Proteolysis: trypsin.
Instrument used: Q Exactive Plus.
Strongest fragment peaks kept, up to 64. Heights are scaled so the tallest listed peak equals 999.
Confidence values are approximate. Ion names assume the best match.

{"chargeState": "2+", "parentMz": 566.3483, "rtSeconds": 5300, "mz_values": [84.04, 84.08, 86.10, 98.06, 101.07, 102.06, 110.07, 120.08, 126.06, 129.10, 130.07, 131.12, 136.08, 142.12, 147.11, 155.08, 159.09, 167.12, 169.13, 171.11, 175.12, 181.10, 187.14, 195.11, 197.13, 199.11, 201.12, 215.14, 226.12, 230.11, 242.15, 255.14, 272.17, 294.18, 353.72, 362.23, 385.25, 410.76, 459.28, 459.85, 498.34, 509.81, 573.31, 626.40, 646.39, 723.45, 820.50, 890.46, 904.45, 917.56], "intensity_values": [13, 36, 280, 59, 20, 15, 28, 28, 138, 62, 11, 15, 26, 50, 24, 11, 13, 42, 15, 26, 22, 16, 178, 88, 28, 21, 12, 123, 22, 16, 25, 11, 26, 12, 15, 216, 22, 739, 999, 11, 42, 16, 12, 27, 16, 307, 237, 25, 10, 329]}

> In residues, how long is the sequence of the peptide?
The peptide has 10 residues.

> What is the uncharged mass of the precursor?
Applying (m/z − 1.00728) × 2 yields 1130.682 Da.

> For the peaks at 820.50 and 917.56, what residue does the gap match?
The difference is 97.06, which corresponds to proline (P), residue mass 97.05.

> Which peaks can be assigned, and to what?
84.04: immonium Q-NH3; 86.10: immonium L/I; 101.07: immonium Q; 167.12: int(PP-CO); 171.11: int(TP-CO); 175.12: y1+; 181.10: int(TP-H2O); 187.14: a2+; 195.11: int(PP); 197.13: b2-H2O+; 199.11: int(TP); 215.14: b2+; 226.12: int(PQ); 242.15: int(QL); 255.14: y2-NH3+; 272.17: y2+; 294.18: b3-H2O+; 353.72: y6-NH3++; 362.23: y6++; 385.25: y3+; 410.76: y7++; 459.28: y8++; 498.34: y4+; 509.81: y9++; 626.40: y5+; 646.39: int(PPPQLL); 723.45: y6+; 820.50: y7+; 917.56: y8+

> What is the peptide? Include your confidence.
1) ITPPPQLLPR (prob. 0.99)

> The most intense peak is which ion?
That's y8++ at m/z 459.28, in other words the last 8 residues (PPPQLLPR), charge 2+.

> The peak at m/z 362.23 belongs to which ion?
It is y6++ at m/z 362.23: the last 6 residues (PQLLPR), charge 2+.

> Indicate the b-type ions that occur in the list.
b2.